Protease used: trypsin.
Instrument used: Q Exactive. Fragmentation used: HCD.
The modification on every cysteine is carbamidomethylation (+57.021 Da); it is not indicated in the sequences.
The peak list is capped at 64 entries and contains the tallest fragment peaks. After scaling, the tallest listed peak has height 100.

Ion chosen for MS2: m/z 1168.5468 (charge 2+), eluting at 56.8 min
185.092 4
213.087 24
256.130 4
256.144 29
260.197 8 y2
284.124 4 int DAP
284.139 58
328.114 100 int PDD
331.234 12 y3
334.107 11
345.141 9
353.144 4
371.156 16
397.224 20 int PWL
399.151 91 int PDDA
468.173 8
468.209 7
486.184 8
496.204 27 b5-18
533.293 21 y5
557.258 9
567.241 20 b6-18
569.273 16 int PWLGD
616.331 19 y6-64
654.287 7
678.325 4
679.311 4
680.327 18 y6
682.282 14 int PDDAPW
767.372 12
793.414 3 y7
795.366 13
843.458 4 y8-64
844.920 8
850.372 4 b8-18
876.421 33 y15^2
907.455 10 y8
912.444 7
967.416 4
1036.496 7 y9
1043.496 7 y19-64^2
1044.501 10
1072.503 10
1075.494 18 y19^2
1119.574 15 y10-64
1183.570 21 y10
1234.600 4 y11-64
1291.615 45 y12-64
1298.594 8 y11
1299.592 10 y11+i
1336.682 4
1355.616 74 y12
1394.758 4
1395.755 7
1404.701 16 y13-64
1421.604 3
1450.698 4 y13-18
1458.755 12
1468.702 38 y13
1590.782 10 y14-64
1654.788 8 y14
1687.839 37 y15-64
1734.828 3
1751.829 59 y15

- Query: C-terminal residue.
  That is lysine (K).

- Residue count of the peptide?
  21 residues long.

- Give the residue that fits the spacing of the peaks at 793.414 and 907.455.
  The match is asparagine (N): gap 114.041, residue mass 114.043.

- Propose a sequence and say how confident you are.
  SVPDDAPWLGDFENIM[Oxidation]SDALK - very strong, 99%

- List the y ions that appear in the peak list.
  y2, y3, y5, y6, y7, y8, y9, y10, y11, y12, y13, y14, y15 and y19.

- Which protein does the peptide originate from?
  Uncharacterized protein (COPRO5265_1216, B5Y9S5, Coprothermobacter proteolyticus), residues 371 to 391.